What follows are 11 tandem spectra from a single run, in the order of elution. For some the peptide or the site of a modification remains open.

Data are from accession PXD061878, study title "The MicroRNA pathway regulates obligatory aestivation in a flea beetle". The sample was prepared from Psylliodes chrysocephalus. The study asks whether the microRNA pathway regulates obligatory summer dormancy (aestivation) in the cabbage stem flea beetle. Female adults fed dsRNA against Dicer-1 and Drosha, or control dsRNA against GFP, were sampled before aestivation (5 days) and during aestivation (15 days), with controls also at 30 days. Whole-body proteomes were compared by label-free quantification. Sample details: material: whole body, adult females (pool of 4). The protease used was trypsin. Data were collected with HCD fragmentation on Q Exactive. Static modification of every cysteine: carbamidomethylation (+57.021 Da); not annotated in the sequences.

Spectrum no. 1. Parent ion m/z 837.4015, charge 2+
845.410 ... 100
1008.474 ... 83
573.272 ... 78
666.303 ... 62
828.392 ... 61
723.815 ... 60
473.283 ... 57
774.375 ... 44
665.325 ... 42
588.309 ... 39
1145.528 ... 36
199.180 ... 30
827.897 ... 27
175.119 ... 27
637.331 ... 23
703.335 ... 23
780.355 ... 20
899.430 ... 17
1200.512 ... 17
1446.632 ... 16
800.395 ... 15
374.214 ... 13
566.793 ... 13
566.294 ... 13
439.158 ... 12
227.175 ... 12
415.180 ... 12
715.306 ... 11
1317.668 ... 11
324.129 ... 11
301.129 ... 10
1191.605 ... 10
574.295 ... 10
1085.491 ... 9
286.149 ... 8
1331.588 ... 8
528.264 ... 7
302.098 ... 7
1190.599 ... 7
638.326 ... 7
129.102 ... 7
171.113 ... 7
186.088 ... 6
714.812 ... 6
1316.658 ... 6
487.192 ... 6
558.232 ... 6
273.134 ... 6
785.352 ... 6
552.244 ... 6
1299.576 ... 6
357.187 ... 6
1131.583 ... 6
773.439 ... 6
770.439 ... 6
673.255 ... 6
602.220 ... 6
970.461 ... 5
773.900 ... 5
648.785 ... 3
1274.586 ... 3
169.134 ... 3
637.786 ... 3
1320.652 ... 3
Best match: LIDGEHYAADDVAQR via the M+1 peak, 99%
Monoisotopic mass: 1671.7853 Da
Explained intensity: 87%
Bond coverage: 13 of 14
Source protein: Spectrin alpha chain (PSYICH_LOCUS6512, A0A9P0G8J2)
Order taken from the database: A13-Q14
Fragment assignments:
y1 +R: 175.119
y3 +AQ: 374.214
y4 +V: 473.283
y5 +D: 588.309
y6 +D: 703.335
y7 +A: 774.375
y8 +A: 845.410
y9 +Y: 1008.474
y10 +H: 1145.528
y10 2+: 573.272
y11 +E: 1274.586
y11 2+: 637.786
y12 +G: 1331.588
y12 2+: 666.303
y13 +D: 1446.632
y13 2+: 723.815
y14 2+ +I: 780.355
b2 +LI: 227.175
b5 +DGE: 528.264
b6 +H: 665.325
b7 +Y: 828.392
b8 +A: 899.430
b9 +A: 970.461
b10 +D: 1085.491
b11 +D: 1200.512
b12 +V: 1299.576
y2-NH3: 286.149
y3-NH3: 357.187
y13-H2O 2+: 714.812
y13-NH3 2+: 715.306
a2: 199.180
a6: 637.331
a7: 800.395
parent-H2O 2+: 827.897
VA internal: 171.113
HY-CO internal: 273.134
HY internal: 301.129
DGE internal: 302.098
GEH internal: 324.129
IDGE internal: 415.180
DGEH internal: 439.158
GEHY internal: 487.192

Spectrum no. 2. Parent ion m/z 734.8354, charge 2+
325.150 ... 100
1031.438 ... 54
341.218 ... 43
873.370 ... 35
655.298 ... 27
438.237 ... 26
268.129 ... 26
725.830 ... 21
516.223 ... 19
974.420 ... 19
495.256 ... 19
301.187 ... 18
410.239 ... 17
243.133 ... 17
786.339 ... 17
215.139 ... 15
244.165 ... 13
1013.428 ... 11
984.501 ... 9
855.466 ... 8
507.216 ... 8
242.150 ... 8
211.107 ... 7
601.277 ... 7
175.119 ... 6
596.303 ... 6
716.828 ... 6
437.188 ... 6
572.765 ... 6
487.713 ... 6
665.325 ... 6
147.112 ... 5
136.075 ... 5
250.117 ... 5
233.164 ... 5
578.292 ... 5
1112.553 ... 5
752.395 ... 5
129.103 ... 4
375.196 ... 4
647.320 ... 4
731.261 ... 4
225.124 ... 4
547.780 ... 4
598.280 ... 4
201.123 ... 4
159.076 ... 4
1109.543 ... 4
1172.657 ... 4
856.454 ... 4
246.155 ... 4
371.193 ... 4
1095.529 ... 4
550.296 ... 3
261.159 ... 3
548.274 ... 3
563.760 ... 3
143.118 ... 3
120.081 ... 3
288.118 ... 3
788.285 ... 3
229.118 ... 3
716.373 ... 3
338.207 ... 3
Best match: LN(-17.03)GGLGTSMGCHGPK, 70%
Fragment assignments:
y1 +K: 147.112
y2 +P: 244.165
y3 +G: 301.187
y5 +CH: 598.280
y6 +G: 655.298
y7 +M: 786.339
y8 +S: 873.370
y8 2+: 437.188
y9 +T: 974.420
y9 2+: 487.713
y10 2+ +G: 516.223
y11 2+ +L: 572.765
y12 2+ +G: 601.277
b2 +LN(-17.03): 211.107
b3 +G: 268.129
b4 +G: 325.150
b5 +L: 438.237
b6 +G: 495.256
b7 +T: 596.303
y1-H2O: 129.103
y10-H2O 2+: 507.216
y11-H2O 2+: 563.760
b3-H2O: 250.117
b7-H2O: 578.292
b8-H2O: 665.325
a5: 410.239
parent-H2O 2+: 725.830
GT internal: 159.076

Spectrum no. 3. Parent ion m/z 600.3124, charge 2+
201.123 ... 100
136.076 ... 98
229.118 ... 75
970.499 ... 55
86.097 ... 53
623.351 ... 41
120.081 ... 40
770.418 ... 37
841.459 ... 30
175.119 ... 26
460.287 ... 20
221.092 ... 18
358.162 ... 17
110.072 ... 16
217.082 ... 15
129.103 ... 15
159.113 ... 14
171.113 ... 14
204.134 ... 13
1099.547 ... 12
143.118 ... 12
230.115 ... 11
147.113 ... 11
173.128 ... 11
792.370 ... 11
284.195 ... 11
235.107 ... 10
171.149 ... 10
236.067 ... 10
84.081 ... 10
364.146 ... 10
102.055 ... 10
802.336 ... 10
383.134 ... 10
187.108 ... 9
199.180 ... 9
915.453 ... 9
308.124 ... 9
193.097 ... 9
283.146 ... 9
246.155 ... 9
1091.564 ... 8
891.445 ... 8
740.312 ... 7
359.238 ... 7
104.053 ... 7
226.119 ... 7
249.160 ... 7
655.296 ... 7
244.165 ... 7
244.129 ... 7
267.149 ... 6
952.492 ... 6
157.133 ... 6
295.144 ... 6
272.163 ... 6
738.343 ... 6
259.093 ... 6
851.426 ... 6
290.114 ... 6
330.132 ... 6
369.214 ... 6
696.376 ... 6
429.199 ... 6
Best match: VEEAFYTLAR via the M+1 peak, 99%
Monoisotopic mass: 1197.6030 Da
Explained intensity: 61%
Bond coverage: 9 of 9
Source protein: Ras-related protein Rab-8A (PSYICH_LOCUS11175, A0A9P0D314)
Order taken from the database: none
Fragment assignments:
y1 +R: 175.119
y2 +A: 246.155
y3 +L: 359.238
y4 +T: 460.287
y5 +Y: 623.351
y6 +F: 770.418
y7 +A: 841.459
y8 +E: 970.499
y9 +E: 1099.547
b2 +VE: 229.118
b3 +E: 358.162
b4 +A: 429.199
y8-H2O: 952.492
a2: 201.123
EE internal: 259.093
EEA internal: 330.132
immonium L/I: 86.097
immonium E: 102.055
immonium F: 120.081
immonium Y: 136.076

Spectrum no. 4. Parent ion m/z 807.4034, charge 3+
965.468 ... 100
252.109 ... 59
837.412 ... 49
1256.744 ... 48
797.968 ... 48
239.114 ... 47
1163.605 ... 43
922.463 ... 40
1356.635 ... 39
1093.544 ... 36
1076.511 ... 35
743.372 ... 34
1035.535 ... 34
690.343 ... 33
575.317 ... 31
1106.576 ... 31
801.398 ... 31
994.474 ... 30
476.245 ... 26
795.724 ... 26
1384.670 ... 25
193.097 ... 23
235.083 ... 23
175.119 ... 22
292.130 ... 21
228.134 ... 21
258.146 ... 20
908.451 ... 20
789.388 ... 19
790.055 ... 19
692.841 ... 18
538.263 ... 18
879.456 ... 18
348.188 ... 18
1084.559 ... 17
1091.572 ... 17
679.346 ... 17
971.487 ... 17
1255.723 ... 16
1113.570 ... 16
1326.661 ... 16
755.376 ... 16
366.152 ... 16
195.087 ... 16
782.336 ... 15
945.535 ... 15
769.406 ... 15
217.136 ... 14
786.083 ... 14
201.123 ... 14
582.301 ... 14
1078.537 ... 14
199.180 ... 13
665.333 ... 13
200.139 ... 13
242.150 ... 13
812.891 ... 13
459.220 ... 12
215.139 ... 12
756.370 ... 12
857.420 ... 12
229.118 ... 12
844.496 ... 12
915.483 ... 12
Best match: NHNINIIDTPGHVDFTVEVER via the M+1 peak, 90%
Monoisotopic mass: 2418.1928 Da
Explained intensity: 30%
Bond coverage: 9 of 20
Source protein: Elongation factor G, mitochondrial (PSYICH_LOCUS13301, A0A9P0DBA2)
Order taken from the database: N1-H2, I4-I6, I7-D8, P10-H12, F15-E20
Fragment assignments:
y1 +R: 175.119
y7: 879.456
y8 +D: 994.474
y9 +V: 1093.544
y12 +PGH: 1384.670
y12 2+: 692.841
y13 2+ +T: 743.372
y15 2+ +ID: 857.420
y19 2+: 1084.559
b2 +NH: 252.109
b3 +N: 366.152
b9: 1035.535
b12 +PGH: 1326.661
y9-NH3: 1076.511
b2-NH3: 235.083
b8-NH3 2+: 459.220
parent-NH3 3+: 801.398
FTV internal: 348.188

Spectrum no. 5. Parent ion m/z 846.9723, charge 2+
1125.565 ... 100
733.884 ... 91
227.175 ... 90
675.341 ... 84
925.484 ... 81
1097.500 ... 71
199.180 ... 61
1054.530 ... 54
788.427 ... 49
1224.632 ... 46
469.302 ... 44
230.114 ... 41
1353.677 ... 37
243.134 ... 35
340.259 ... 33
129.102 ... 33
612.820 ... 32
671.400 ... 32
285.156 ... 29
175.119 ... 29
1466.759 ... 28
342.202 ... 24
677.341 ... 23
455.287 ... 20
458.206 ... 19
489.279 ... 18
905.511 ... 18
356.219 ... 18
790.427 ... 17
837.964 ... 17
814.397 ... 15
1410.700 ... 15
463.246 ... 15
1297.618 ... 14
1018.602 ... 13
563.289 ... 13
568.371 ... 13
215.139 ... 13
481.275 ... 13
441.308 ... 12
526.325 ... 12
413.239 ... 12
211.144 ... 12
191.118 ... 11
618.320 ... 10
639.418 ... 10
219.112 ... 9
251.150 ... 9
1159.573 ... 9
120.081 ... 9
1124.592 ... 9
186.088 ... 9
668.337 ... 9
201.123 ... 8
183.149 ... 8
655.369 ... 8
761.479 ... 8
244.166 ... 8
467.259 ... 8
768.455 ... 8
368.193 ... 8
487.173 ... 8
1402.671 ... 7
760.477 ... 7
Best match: LILEVAQ(+0.98)HLGENTVR, 99%
Monoisotopic mass: 1691.9206 Da
Mass error: +5.6 ppm
Explained intensity: 73%
Bond coverage: 12 of 14
Source protein: ATP synthase subunit beta (PSYICH_LOCUS10510, A0A9P0GE64)
Order taken from the database: N12-V14
Fragment assignments:
y1 +R: 175.119
y4 +NTV: 489.279
y5 +E: 618.320
y6 +G: 675.341
y7 +L: 788.427
y8 +H: 925.484
y8 2+: 463.246
y9 +Q(+0.98): 1054.530
y10 +A: 1125.565
y10 2+: 563.289
y11 +V: 1224.632
y11 2+: 612.820
y12 +E: 1353.677
y12 2+: 677.341
y13 +L: 1466.759
y13 2+: 733.884
y14 2+ +I: 790.427
b2 +LI: 227.175
b3 +L: 340.259
b4 +E: 469.302
b5 +V: 568.371
b7 +AQ(+0.98): 768.455
b8 +H: 905.511
b9 +L: 1018.602
y12-H2O 2+: 668.337
a2: 199.180
a4: 441.308
parent-H2O 2+: 837.964
TV internal: 201.123
LE-CO internal: 215.139
LE internal: 243.134
HL internal: 251.150
LEV internal: 342.202
ILE internal: 356.219
LEVA internal: 413.239
ILEV internal: 455.287

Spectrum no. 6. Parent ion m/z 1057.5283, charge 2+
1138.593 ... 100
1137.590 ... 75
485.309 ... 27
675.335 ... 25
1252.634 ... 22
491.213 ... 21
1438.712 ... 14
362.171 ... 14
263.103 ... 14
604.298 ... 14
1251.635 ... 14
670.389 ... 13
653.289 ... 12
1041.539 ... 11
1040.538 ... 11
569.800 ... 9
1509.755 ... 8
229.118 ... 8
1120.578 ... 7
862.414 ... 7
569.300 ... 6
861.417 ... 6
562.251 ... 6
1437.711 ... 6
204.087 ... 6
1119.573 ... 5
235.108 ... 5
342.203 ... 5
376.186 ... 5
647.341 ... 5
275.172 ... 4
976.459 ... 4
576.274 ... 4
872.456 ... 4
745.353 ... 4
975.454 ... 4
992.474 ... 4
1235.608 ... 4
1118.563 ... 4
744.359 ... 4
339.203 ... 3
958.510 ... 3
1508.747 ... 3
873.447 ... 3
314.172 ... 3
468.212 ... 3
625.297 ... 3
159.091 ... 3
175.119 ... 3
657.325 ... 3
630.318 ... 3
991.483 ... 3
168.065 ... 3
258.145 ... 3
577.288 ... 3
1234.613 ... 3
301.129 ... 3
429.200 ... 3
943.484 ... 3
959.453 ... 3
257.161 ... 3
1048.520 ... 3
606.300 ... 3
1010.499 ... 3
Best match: DFVELAWNPPASDGGAPIQK via the M+2 peak, 99%
Monoisotopic mass: 2111.0324 Da
Explained intensity: 86%
Bond coverage: 12 of 19
Source protein: non-specific serine/threonine protein kinase (PSYICH_LOCUS4557, A0A9P0CR31)
Order taken from the database: D1-F2, A11-D13, G14-A16, P17-I18, Q19-K20
Fragment assignments:
y2 +QK: 275.172
y4 +PI: 485.309
y7 +GGA: 670.389
y10 +ASD: 943.484
y11 +P: 1040.538
y12 +P: 1137.590
y12 2+: 569.300
y13 +N: 1251.635
y14 +W: 1437.711
y15 +A: 1508.747
b2 +DF: 263.103
b3 +V: 362.171
b4 +E: 491.213
b5 +L: 604.298
b6 +A: 675.335
b7 +W: 861.417
b8 +N: 975.454
y2-H2O: 257.161
y2-NH3: 258.145
y12-H2O: 1119.573
y13-NH3: 1234.613
b6-H2O: 657.325
a2: 235.108
a6: 647.341
VE internal: 229.118
WN internal: 301.129
ELA internal: 314.172
PIQ internal: 339.203
VEL internal: 342.203
FVE internal: 376.186
PPASD internal: 468.212
immonium W: 159.091
y12 2+ M+1: 569.800
b7 M+1: 862.414
b8 M+1: 976.459
y11 M+1: 1041.539
y12-H2O M+1: 1120.578
y12 M+1: 1138.593
y13-NH3 M+1: 1235.608
y13 M+1: 1252.634
y14 M+1: 1438.712
y15 M+1: 1509.755

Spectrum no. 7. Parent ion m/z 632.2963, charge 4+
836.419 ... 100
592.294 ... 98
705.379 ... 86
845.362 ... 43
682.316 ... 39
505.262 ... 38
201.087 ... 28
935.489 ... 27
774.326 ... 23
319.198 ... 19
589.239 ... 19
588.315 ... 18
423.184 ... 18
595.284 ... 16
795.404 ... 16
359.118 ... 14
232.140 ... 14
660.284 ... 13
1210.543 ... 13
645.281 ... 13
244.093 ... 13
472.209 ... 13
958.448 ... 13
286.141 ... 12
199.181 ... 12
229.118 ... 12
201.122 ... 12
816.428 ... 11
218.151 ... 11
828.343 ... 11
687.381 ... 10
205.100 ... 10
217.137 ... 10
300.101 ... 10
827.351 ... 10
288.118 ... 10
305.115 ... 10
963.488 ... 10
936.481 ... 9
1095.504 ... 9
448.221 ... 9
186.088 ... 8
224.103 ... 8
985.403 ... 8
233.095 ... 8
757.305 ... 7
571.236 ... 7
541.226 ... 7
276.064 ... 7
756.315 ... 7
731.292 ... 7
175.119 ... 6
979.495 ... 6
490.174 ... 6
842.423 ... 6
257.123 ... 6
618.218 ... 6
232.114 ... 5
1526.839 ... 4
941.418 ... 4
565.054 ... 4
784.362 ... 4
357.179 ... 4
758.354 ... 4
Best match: AESSDVANAILDGADCVMLSGETAK via the M+2 peak, 99%
Monoisotopic mass: 2523.1469 Da
Explained intensity: 68%
Bond coverage: 17 of 24
Source protein: Pyruvate kinase (PSYICH_LOCUS8214, A0A9P0GF63)
Order taken from the database: A1-E2, S4-D5, L11-A14, G21-E22, A24-K25
Fragment assignments:
y2 +AK: 218.151
y3 +T: 319.198
y5 +GE: 505.262
y6 +S: 592.294
y7 +L: 705.379
y8 +M: 836.419
y9 +V: 935.489
y10 +C: 1095.504
y11 +D: 1210.543
b2 +AE: 201.087
b3 +S: 288.118
b5 +SD: 490.174
b6 +V: 589.239
b7 +A: 660.284
b8 +N: 774.326
b9 +A: 845.362
b10 +I: 958.448
y2-NH3: 201.122
b6-H2O: 571.236
b8-H2O: 756.315
b8-NH3: 757.305
b9-H2O: 827.351
b9-NH3: 828.343
b10-NH3: 941.418
AN internal: 186.088
LD internal: 229.118
DGA internal: 244.093
ANA internal: 257.123
DC internal: 276.064
DVA internal: 286.141
LDGA internal: 357.179
DGAD internal: 359.118

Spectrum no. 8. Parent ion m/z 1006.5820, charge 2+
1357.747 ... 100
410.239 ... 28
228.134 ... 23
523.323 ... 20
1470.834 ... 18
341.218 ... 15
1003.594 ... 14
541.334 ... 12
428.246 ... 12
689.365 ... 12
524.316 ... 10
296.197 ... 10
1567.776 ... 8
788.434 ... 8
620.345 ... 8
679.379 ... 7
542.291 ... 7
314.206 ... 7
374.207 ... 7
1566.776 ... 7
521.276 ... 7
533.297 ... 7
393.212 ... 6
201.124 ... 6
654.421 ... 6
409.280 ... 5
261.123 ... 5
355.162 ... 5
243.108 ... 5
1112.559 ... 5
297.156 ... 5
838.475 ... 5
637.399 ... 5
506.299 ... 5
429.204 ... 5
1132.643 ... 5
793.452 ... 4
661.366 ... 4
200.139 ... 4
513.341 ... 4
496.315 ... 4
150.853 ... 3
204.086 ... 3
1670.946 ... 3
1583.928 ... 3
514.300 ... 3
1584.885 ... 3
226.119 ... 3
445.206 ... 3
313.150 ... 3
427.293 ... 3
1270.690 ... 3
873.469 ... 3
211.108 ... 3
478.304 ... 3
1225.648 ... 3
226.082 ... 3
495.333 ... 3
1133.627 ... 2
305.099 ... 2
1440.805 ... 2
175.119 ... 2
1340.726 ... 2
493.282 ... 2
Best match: LNISIIPQEPILFSASLR via the M+1 peak, 99%
Monoisotopic mass: 2010.1514 Da
Explained intensity: 65%
Bond coverage: 9 of 17
Source protein: Uncharacterized protein (PSYICH_LOCUS892, A0A9P0CGI8)
Order taken from the database: L1-N2, P7-Q8, P10-I11, L12-L17
Fragment assignments:
y1 +R: 175.119
y7: 793.452
y9 +PI: 1003.594
y10 +E: 1132.643
y12 +PQ: 1357.747
y12 2+: 679.379
y13 +I: 1470.834
y14 +I: 1583.928
y15 +S: 1670.946
b2 +LN: 228.134
b3 +I: 341.218
b4 +S: 428.246
b5 +I: 541.334
b6 +I: 654.421
y12-NH3: 1340.726
b2-NH3: 211.108
b4-H2O: 410.239
b5-H2O: 523.323
b6-NH3: 637.399
a2: 200.139
a5: 513.341
IS internal: 201.124
PQ internal: 226.119
ISI-H2O internal: 296.197
ISI internal: 314.206
PQE internal: 355.162
ISII internal: 427.293

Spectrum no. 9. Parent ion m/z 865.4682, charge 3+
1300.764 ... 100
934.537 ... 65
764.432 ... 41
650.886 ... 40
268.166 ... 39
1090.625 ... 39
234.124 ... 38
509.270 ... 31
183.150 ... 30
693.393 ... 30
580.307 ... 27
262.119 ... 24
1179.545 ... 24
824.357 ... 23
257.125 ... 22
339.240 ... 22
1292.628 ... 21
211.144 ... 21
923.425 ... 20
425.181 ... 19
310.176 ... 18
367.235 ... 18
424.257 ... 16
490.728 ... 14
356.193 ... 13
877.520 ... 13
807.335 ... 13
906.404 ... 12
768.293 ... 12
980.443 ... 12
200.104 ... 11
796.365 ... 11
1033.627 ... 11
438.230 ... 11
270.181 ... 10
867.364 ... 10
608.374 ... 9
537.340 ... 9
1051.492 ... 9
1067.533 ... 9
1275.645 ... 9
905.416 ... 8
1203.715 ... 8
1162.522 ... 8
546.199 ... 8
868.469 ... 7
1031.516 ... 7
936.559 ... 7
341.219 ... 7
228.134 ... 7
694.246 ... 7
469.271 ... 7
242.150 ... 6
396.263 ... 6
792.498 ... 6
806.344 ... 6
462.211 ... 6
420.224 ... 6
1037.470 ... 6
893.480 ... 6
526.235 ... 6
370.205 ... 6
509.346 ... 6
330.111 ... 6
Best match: NFYGGN(+0.98)GIVGAQIPLGVGIALAAQYK via the M+2 peak, 90%
Monoisotopic mass: 2591.3748 Da
Explained intensity: 83%
Bond coverage: 18 of 25
Source protein: Pyruvate dehydrogenase E1 component subunit alpha (PSYICH_LOCUS2013, A0A9P0CGI7)
Order taken from the database: N1-F2, G4-I8, G16-V17, Y25-K26
Fragment assignments:
y2 +YK: 310.176
y3 +Q: 438.230
y4 +A: 509.270
y5 +A: 580.307
y6 +L: 693.393
y7 +A: 764.432
y8 +I: 877.520
y9 +G: 934.537
y11 +GV: 1090.625
y12 +L: 1203.715
y13 +P: 1300.764
y13 2+: 650.886
b2 +NF: 262.119
b3 +Y: 425.181
b8: 824.357
b9 +V: 923.425
b10 +G: 980.443
b11 +A: 1051.492
b12 +Q: 1179.545
b13 +I: 1292.628
y3-H2O: 420.224
b7-NH3: 694.246
b8-H2O: 806.344
b8-NH3: 807.335
b9-H2O: 905.416
b9-NH3: 906.404
b12-NH3: 1162.522
a2: 234.124
a8: 796.365
IP-CO internal: 183.150
AQ internal: 200.104
IP internal: 211.144
VGA internal: 228.134
QI internal: 242.150
GAQ internal: 257.125
PLG internal: 268.166
GIV internal: 270.181
IVGA internal: 341.219
VGAQ internal: 356.193
PLGV internal: 367.235
PLGVG internal: 424.257
PLGVGI internal: 537.340

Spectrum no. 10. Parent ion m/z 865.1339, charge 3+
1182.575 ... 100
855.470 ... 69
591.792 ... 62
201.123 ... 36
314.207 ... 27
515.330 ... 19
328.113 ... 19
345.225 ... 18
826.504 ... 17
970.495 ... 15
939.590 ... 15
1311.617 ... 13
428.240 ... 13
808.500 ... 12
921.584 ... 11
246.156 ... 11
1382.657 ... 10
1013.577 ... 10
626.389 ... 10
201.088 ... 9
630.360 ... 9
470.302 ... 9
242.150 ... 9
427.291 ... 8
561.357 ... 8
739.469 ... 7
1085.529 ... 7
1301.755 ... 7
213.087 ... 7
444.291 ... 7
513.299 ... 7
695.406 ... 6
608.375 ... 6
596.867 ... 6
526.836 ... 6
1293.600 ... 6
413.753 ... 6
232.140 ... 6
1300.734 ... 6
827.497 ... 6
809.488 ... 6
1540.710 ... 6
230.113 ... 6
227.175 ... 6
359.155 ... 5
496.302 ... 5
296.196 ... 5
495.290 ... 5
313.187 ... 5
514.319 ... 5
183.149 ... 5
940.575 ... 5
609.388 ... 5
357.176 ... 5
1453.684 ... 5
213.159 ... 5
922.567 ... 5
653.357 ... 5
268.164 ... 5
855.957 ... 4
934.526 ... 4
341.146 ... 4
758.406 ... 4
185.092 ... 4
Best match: TVLLSLQALLSAAEPDDPQDAVVAR via the M+1 peak, 99%
Monoisotopic mass: 2591.3806 Da
Explained intensity: 78%
Bond coverage: 19 of 24
Source protein: E2 ubiquitin-conjugating enzyme (PSYICH_LOCUS541, A0A9P0CJ24)
Order taken from the database: T1-V2, L6-A8, P18-Q19, A24-R25
Fragment assignments:
y2 +AR: 246.156
y3 +V: 345.225
y4 +V: 444.291
y5 +A: 515.330
y6 +D: 630.360
y8 +PQ: 855.470
y8 2+: 428.240
y9 +D: 970.495
y10 +D: 1085.529
y11 +P: 1182.575
y11 2+: 591.792
y12 +E: 1311.617
y13 +A: 1382.657
y14 +A: 1453.684
y15 +S: 1540.710
b2 +TV: 201.123
b3 +L: 314.207
b4 +L: 427.291
b5 +S: 514.319
b8 +LQA: 826.504
b9 +L: 939.590
y12-H2O: 1293.600
b3-H2O: 296.196
b8-H2O: 808.500
b9-H2O: 921.584
b9-NH3: 922.567
PD-CO internal: 185.092
AE internal: 201.088
PD internal: 213.087
VL internal: 213.159
LL internal: 227.175
SAA internal: 230.113
LQ internal: 242.150
LQA internal: 313.187
PDD internal: 328.113
DPQ internal: 341.146
SAAE internal: 359.155

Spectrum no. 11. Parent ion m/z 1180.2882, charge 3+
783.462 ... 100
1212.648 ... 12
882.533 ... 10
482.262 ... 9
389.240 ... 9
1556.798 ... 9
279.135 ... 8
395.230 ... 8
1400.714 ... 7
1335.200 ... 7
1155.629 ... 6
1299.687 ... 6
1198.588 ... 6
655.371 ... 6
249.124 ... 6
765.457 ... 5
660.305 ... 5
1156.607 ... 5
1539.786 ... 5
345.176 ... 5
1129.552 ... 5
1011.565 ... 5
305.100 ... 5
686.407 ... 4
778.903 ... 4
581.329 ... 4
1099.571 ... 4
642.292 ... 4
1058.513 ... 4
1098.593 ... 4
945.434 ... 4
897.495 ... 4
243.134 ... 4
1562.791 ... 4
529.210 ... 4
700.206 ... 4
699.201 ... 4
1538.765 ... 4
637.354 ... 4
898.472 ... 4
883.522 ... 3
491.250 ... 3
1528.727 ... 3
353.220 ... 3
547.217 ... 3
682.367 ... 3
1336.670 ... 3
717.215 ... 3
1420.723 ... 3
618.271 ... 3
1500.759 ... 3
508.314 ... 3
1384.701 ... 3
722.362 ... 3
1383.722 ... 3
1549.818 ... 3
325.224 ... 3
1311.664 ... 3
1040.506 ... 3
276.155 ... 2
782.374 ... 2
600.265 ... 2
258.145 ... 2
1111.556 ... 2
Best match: EASQMLN(+0.98)GLLASLNLPAAIEVTSGGSEVPPSILEK via the M+2 peak, 90%
Monoisotopic mass: 3535.8331 Da
Explained intensity: 73%
Bond coverage: 17 of 34
Source protein: BRO1 domain-containing protein (PSYICH_LOCUS7960, A0A9P0CPY3)
Order taken from the database: E1-M5, N7-L9, S12-L15, P16-V21, P30-I32, E34-K35
Fragment assignments:
y2 +EK: 276.155
y3 +L: 389.240
y6 +PSI: 686.407
y7 +P: 783.462
y8 +V: 882.533
y9 +E: 1011.565
y10 +S: 1098.593
y11 +G: 1155.629
y12 +G: 1212.648
y13 +S: 1299.687
y14 +T: 1400.714
b5: 547.217
b6 +L: 660.305
b9 +N(+0.98)GL: 945.434
b10 +L: 1058.513
b11 +A: 1129.552
b15: 1556.798
y2-H2O: 258.145
y7-H2O: 765.457
y14-NH3: 1383.722
y18-NH3 2+: 898.472
b5-H2O: 529.210
b6-H2O: 642.292
b10-H2O: 1040.506
b11-H2O: 1111.556
b12-H2O: 1198.588
b13-H2O: 1311.664
b15-H2O: 1538.765
b15-NH3: 1539.786
IE internal: 243.134
VTSG internal: 345.176
LPAA internal: 353.220
PPSI internal: 395.230
PAAIE internal: 482.262
PPSIL internal: 508.314
PAAIEV internal: 581.329
PPSILE internal: 637.354